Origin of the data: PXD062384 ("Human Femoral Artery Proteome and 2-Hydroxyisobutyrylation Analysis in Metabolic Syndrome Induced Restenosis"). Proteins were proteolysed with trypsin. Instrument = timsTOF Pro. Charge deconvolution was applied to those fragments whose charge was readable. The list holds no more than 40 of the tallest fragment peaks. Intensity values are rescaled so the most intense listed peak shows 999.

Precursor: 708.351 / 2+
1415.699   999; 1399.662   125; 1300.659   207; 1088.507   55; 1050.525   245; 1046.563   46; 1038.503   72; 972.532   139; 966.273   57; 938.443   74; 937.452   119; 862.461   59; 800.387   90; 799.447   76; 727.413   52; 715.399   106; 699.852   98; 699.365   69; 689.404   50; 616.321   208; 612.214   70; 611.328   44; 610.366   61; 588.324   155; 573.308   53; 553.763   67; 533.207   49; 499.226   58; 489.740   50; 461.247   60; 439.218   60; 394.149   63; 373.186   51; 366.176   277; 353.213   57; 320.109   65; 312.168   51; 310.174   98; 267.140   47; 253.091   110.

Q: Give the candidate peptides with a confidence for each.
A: N[Deamidated]HLLHVFDEYK
Conf.: 99%

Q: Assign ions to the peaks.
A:
1415.699,precursor
366.176,b3
1050.525,y8
616.321,b5
1300.659,y10
588.324,a5
937.452,y7
253.091,b2
715.399,b6
699.852,precursor-NH3++
310.174,y2
800.387,y6
553.763,b9++
439.218,y3
461.247,b4-H2O
862.461,b7
499.226,HVFD internal
1088.507,b9-H2O
573.308,y9-H2O++

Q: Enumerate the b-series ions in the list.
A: b2, b3, b5, b6, b7 and b9.

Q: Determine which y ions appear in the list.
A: y2, y3, y6, y7, y8 and y10.